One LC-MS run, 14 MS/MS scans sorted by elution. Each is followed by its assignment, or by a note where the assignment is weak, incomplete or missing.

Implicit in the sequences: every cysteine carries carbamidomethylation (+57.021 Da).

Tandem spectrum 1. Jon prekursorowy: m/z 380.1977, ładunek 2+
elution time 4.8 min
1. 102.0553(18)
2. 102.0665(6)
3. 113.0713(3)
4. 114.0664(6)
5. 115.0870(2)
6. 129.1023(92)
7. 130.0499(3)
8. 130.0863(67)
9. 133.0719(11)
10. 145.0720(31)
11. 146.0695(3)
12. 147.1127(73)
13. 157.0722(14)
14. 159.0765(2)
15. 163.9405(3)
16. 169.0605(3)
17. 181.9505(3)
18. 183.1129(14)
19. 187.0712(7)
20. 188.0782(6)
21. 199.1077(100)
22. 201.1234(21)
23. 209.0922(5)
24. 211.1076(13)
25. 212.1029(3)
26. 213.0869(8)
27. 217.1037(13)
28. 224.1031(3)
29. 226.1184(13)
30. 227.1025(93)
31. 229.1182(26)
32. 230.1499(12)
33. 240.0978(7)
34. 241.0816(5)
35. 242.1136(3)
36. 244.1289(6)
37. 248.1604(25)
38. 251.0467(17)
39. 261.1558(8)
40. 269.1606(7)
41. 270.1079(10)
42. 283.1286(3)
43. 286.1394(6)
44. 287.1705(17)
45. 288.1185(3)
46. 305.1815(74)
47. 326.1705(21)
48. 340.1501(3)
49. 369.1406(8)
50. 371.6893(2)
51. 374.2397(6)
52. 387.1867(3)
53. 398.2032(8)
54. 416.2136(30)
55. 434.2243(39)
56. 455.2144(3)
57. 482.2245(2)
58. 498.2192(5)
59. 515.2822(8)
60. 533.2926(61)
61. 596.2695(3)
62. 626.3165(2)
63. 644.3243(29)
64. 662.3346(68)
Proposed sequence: no reliable match
Precursor neutral mass: 758.381 Da

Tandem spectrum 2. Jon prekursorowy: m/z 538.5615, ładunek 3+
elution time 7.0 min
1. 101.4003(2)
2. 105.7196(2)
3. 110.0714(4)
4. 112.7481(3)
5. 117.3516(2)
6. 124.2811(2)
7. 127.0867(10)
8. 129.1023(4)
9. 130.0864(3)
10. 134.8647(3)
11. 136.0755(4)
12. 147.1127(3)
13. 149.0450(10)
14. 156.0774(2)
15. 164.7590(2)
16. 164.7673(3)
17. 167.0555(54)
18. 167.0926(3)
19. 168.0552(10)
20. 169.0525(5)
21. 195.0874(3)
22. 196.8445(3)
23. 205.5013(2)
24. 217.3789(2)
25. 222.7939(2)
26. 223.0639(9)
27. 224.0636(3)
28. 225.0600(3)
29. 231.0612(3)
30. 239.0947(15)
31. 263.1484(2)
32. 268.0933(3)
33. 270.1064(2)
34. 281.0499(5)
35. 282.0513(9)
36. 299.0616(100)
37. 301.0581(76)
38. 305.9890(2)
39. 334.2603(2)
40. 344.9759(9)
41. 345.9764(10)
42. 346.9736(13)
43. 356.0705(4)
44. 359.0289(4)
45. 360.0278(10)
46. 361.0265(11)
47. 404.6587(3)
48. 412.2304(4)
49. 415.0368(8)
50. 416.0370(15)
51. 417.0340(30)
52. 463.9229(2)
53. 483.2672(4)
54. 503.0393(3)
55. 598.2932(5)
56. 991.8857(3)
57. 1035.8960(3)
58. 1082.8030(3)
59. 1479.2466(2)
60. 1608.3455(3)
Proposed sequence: GPDQTTDDADDAAGHK 90%
Formula: C63H96N20O30 | Backbone bonds with an ion: 5 of 15 | Precursor neutral mass: 1612.663 Da | Stretches of unproven order: G1-D3, Q4-D10, A13-H15
Peaks accounted for:
- 147.1127: y1 +K
- 412.2304: y4 +AGH
- 483.2672: y5 +A
- 598.2932: y6 +D
- 270.1064: b3 +GPD
- 129.1023: y1-18
- 130.0864: y1-17
- 127.0867: a2
- 110.0714: Imm-H

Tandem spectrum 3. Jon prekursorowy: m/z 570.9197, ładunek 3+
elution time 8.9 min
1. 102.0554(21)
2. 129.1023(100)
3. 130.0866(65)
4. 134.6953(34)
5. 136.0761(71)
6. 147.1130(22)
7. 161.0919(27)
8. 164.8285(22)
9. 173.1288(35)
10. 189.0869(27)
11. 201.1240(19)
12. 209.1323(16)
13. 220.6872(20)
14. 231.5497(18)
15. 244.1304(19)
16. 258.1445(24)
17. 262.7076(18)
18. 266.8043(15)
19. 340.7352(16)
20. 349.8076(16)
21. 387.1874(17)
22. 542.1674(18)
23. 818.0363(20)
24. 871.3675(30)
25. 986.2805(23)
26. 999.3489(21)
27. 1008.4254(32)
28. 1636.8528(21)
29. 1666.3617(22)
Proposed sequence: no reliable match
Precursor neutral mass: 1709.737 Da

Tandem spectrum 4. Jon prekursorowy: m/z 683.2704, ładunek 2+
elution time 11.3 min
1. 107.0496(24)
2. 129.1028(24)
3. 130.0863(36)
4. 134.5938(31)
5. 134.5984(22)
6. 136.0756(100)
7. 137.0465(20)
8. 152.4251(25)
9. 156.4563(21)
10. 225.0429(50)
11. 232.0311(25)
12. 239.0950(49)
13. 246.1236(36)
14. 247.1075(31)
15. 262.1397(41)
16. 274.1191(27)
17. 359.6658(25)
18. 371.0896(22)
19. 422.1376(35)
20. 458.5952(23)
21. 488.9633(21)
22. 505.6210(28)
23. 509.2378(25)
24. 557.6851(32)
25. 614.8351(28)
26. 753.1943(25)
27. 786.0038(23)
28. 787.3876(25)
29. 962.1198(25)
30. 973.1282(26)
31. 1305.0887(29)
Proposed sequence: CEGRCPCPSDK 60%
Precursor neutral mass: 1364.526 Da
Peaks accounted for:
- 262.1397: y2 +DK
- 129.1028: y1-18
- 130.0863: y1-17

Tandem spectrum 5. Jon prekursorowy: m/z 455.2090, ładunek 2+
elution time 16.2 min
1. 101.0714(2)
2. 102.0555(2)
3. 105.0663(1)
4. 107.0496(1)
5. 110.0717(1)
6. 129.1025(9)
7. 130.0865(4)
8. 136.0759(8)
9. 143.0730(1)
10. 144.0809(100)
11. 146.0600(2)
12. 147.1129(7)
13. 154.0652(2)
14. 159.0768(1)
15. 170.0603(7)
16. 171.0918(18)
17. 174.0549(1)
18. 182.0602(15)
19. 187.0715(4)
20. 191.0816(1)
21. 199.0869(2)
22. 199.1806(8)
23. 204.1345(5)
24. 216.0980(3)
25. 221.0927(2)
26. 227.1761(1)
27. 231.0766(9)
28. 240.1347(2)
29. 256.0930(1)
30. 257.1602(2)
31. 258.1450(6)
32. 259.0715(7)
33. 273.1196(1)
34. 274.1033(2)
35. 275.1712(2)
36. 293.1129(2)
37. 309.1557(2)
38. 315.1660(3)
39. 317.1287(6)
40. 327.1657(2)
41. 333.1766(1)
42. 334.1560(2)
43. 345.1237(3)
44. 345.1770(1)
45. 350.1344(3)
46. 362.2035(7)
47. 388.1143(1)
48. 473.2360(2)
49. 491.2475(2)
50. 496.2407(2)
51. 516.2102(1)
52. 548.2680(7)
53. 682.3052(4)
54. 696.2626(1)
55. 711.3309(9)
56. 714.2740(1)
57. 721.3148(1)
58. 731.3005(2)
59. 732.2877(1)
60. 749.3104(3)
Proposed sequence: unknown
Precursor neutral mass: 908.403 Da

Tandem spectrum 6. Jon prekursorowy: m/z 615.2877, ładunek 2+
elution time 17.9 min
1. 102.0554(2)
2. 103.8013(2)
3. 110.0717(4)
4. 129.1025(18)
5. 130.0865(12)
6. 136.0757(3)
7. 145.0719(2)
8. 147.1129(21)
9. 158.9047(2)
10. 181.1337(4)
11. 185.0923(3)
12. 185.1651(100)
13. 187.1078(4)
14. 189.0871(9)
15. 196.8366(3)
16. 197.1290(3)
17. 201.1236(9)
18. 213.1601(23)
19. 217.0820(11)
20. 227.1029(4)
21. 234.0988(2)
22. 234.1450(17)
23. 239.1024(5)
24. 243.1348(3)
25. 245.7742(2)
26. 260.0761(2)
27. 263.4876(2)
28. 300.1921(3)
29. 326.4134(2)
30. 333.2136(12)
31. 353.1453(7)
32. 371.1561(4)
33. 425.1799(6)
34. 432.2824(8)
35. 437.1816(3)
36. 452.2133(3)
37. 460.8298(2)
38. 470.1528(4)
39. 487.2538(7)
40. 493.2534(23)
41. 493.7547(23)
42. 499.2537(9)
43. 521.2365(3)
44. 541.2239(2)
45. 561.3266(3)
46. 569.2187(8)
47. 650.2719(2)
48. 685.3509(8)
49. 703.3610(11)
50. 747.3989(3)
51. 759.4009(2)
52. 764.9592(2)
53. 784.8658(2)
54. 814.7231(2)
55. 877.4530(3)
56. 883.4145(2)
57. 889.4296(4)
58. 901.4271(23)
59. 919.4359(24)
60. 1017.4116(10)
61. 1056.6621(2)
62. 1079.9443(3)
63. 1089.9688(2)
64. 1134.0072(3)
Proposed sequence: none found
Precursor neutral mass: 1228.561 Da

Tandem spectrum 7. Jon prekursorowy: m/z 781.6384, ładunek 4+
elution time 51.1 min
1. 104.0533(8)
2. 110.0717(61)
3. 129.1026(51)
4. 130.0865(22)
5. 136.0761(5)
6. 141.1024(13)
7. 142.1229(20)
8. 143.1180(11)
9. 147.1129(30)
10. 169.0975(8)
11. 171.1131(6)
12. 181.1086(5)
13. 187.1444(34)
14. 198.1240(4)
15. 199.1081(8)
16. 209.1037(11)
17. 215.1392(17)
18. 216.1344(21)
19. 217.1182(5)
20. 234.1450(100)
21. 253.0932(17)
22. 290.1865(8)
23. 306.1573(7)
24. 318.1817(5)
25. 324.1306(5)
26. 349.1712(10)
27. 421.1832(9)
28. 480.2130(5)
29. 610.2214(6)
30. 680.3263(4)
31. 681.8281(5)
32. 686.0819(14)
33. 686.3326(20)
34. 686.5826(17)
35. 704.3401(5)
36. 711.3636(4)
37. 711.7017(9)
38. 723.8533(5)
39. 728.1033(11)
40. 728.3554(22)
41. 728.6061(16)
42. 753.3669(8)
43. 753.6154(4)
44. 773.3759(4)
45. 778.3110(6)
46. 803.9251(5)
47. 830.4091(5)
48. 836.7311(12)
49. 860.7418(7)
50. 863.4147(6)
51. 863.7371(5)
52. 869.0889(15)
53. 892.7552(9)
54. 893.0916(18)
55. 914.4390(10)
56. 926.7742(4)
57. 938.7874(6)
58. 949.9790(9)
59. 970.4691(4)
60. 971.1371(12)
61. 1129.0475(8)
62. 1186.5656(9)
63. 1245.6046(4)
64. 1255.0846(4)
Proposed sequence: ITPAHDQNDYEVGQRHRLEAISIMDSK 90%
Formula: C132H211N41O45S | Backbone bonds with an ion: 10 of 26 | Precursor neutral mass: 3122.524 Da | Stretches of unproven order: P3-A4, H5-D6, Q7-D9, Y10-I21, S22-I23
Peaks accounted for:
- 147.1129: y1 +K
- 234.1450: y2 +S
- 349.1712: y3 +D
- 480.2130: y4 +M
- 680.3263: y6 +SI
- 711.3636: y18^3
- 830.4091: y21^3 +QND
- 914.4390: y23^3 +HD
- 970.4691: y25^3 +PA
- 728.1033: y25^4
- 753.3669: y26^4 +T
- 215.1392: b2 +IT
- 129.1026: y1-18
- 130.0865: y1-17
- 216.1344: y2-18
- 217.1182: y2-17
- 187.1444: a2
- 141.1024: int(PA-28)
- 169.0975: int(PA)
- 171.1131: int(TP-28)
- 181.1086: int(AH-28)
- 199.1081: int(TP)
- 209.1037: int(AH)
- 253.0932: int(HD)
- 306.1573: int(PAH)
- 324.1306: int(AHD)
- 421.1832: int(PAHD)
- 104.0533: Imm-M
- 110.0717: Imm-H
- 136.0761: Imm-Y
- 711.7017: y18^3 isotope
- 728.3554: y25^4 isotope
- 728.6061: y25^4 2nd isotope
- 753.6154: y26^4 isotope

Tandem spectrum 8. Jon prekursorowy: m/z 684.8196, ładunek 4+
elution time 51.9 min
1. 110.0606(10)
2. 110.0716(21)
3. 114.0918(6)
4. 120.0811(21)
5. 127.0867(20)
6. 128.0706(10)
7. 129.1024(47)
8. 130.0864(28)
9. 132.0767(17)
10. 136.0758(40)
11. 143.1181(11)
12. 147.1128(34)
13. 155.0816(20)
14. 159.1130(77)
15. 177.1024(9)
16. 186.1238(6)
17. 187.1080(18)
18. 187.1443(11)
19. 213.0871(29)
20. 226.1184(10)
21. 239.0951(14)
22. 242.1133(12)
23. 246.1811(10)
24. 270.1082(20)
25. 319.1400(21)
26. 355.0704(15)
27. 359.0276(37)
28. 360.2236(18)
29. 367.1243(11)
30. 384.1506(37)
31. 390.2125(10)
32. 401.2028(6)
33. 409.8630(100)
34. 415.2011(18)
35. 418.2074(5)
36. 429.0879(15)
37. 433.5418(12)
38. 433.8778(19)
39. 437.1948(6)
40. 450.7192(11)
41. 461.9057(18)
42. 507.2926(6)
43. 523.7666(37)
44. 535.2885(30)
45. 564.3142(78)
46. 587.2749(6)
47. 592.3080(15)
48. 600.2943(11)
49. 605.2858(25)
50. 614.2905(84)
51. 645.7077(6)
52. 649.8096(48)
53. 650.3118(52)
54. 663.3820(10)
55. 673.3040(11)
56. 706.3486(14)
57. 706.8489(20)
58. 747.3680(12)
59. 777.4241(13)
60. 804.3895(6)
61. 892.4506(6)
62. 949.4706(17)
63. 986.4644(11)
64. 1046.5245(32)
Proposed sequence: unidentified
Precursor neutral mass: 2735.249 Da

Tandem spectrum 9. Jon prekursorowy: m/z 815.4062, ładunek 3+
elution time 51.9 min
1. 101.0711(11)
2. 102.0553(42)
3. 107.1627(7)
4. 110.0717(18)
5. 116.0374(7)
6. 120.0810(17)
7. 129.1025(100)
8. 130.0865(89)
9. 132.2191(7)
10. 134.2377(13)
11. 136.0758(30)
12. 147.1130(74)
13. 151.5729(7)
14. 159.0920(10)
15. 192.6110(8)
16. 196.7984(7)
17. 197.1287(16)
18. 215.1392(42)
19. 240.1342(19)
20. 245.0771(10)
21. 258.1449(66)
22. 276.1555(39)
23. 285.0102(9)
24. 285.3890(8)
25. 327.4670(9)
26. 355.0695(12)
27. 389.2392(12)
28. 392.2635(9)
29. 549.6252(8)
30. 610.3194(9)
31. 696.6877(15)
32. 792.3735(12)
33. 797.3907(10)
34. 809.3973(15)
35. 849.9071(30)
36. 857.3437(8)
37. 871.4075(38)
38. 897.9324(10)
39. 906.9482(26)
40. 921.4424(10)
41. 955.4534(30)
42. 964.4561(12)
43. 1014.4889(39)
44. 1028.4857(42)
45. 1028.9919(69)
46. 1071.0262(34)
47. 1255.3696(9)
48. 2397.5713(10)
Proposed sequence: ELDEEGNQRRNLESAVSQIEK 90%
Formula: C99H166N32O40 | Backbone bonds with an ion: 6 of 20 | Precursor neutral mass: 2443.197 Da | Stretches of unproven order: E1-E13, S14-A15, V16-S17
Peaks accounted for:
- 147.1130: y1 +K
- 276.1555: y2 +E
- 389.2392: y3 +I
- 792.3735: b13^2
- 871.4075: b15^2 +SA
- 964.4561: b17^2 +VS
- 1028.4857: b18^2 +Q
- 129.1025: y1-18
- 130.0865: y1-17
- 258.1449: y2-18
- 955.4534: b17-18^2
- 102.0553: a1
- 215.1392: a2
- 809.3973: precursor-18^3
- 245.0771: int(DE)
- 101.0711: Imm-Q
- 1028.9919: b18^2 isotope

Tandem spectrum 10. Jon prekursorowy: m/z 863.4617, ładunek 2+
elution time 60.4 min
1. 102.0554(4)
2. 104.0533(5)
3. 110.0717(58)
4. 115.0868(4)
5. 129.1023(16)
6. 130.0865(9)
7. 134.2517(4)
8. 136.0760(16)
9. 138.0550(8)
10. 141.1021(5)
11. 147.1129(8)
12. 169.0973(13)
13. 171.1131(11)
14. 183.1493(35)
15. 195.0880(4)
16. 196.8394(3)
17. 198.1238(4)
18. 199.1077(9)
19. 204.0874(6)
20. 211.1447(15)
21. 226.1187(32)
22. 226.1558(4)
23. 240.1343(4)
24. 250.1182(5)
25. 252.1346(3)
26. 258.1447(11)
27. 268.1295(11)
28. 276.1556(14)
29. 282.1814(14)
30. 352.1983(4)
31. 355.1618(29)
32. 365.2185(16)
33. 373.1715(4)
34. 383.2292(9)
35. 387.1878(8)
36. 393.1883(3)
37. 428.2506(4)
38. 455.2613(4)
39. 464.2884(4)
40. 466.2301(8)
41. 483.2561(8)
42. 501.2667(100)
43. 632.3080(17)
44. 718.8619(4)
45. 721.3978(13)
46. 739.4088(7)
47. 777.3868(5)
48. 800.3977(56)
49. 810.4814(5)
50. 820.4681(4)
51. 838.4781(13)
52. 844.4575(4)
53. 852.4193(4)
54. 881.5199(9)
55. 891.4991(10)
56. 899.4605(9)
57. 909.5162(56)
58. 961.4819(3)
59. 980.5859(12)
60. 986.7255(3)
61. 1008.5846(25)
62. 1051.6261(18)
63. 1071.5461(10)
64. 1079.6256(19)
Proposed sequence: no peptide assigned
Precursor neutral mass: 1724.909 Da

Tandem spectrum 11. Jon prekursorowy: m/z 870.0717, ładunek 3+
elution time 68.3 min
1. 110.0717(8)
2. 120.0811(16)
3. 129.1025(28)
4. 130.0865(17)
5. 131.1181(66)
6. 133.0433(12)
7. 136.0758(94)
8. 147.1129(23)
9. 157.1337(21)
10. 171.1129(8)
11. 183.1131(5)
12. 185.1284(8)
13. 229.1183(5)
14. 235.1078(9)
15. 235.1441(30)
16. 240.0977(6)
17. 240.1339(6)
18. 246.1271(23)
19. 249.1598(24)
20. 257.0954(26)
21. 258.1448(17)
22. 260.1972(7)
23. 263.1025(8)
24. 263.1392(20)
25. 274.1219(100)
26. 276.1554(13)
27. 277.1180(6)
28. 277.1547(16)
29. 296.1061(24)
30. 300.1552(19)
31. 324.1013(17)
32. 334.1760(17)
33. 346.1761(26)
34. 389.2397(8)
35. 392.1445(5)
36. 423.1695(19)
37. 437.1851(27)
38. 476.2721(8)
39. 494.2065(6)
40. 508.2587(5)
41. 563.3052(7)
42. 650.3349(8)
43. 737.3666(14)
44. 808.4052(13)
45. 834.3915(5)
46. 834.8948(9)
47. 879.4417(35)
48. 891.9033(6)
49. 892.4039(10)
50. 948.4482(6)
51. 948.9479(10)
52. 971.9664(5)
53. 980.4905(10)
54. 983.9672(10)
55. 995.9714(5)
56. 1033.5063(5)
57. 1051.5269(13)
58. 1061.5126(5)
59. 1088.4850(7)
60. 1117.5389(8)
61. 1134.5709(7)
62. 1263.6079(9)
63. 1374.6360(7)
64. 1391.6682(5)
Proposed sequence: none found
Precursor neutral mass: 2607.193 Da

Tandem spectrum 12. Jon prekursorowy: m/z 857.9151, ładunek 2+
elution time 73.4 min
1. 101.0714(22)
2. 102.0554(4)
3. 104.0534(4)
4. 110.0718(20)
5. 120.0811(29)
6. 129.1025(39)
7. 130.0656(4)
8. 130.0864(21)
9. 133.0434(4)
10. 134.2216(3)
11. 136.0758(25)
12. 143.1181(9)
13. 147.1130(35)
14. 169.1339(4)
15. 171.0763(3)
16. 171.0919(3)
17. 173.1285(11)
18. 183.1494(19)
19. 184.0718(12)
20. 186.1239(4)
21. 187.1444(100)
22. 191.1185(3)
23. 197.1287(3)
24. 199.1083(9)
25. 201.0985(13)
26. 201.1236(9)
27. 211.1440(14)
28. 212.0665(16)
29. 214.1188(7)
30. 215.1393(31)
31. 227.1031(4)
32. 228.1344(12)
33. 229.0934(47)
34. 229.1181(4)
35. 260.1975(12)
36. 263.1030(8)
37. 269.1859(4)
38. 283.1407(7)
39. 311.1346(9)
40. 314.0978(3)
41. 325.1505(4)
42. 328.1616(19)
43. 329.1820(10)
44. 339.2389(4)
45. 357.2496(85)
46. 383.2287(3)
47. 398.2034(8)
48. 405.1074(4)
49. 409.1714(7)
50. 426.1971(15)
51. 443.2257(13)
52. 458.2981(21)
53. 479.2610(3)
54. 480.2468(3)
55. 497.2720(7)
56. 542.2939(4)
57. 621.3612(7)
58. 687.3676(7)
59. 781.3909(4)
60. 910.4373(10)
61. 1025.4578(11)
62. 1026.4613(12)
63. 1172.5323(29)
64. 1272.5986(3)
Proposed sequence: no confident match
Precursor neutral mass: 1713.816 Da

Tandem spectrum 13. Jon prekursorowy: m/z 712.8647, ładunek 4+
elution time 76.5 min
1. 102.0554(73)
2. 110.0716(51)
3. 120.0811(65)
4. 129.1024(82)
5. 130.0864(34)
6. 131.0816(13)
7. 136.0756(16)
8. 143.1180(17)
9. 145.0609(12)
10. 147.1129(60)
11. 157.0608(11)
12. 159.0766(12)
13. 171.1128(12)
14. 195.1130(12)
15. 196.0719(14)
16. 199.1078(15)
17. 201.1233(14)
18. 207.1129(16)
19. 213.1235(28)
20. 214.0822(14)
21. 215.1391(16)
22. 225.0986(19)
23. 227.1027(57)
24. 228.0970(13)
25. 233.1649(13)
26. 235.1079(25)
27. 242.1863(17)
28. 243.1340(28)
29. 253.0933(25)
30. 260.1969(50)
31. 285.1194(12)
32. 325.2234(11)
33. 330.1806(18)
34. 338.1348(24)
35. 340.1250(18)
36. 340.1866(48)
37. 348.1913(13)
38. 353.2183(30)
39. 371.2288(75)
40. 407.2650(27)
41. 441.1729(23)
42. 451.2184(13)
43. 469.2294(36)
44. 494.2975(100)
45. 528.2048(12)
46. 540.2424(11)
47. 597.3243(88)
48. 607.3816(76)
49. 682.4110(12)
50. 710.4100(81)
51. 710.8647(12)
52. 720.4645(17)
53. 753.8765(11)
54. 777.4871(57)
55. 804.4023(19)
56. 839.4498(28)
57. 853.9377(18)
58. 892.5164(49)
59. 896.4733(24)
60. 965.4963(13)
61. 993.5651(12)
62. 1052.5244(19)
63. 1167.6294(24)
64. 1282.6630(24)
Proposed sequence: none found
Precursor neutral mass: 2847.430 Da
A peptide near this m/z would explain some peaks: KIEPELEGSSAVTSHDSSTNGLISFIK (4+, m/z 712.37): y1 147.1129, b2 242.1863, y2 260.1969, b3 371.2288, y3 407.2650, y4 494.2975, b5 597.3243, y5 607.3816, b6 710.4100, y6 720.4645, y7 777.4871, b7 839.4498, b8 896.4733

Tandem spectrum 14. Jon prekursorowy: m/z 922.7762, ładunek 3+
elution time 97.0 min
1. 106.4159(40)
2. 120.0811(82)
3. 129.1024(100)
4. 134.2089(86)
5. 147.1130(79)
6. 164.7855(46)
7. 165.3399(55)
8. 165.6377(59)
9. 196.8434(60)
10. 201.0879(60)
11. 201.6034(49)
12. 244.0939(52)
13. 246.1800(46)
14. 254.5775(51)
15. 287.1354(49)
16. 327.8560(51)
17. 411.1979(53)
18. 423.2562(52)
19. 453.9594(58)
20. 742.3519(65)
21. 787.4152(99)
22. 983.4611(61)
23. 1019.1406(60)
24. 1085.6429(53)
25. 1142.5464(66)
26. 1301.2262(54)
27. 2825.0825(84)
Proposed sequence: unknown
Precursor neutral mass: 2765.307 Da

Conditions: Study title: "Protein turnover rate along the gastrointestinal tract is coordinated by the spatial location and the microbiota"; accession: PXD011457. Species: Mus musculus. Epithelial cells were lysed in boiling SDS buffer, digested with LysC by FASP and fractionated by SAX into pH fractions. Mucus samples were prepared by FASP with guanidinium chloride. Analysis was by nanoLC-MS/MS on a Q Exactive. Sample conditions: fraction: SAX fraction pH 3. MS2 fragmentation method: HCD.